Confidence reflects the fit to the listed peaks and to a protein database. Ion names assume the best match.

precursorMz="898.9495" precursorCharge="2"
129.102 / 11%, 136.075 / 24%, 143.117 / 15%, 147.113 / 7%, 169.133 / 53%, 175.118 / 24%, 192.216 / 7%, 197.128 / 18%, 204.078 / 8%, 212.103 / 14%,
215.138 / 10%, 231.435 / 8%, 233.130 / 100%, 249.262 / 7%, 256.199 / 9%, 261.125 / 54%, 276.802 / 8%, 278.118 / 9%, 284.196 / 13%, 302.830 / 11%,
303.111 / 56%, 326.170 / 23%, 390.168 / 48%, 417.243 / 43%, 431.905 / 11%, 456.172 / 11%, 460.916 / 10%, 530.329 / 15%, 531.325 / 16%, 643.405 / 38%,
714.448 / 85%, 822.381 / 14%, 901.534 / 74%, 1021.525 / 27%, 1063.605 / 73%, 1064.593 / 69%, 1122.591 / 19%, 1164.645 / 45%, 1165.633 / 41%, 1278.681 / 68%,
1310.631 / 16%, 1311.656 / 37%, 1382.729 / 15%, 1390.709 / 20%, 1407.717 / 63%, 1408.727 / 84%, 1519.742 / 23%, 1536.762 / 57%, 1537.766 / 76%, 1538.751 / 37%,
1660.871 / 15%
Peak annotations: [(136.08, "Y immonium"), (175.12, "y1"), (197.13, "b2-64"), (233.13, "a2"), (261.13, "b2"), (326.17, "b3-64"), (390.17, "b3"), (417.24, "y3"), (530.33, "y4"), (643.41, "y5"), (714.45, "y6"), (1164.65, "y9"), (1278.68, "y10"), (1390.71, "y11-17"), (1407.72, "y11"), (1408.73, "y11 isotope"), (1519.74, "y12-17"), (1536.76, "y12"), (1537.77, "y12 isotope")]
First choice: M[Oxidation]LEENTYWALLLER
ID confidence: confident
Intensity explained: 55%; Bonds covered: 9 of 13; From protein: Failed axon connections-like protein (MEDL_21561, A0A8S3RD17); Taxon: Mytilus edulis; Measured neutral mass: 1795.884 Da; Stretches of unproven order: M1-L2, T6-W8, L12-E13

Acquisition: Sample: Mytilus edulis. Proteins were digested with trypsin. Instrument used: Q Exactive.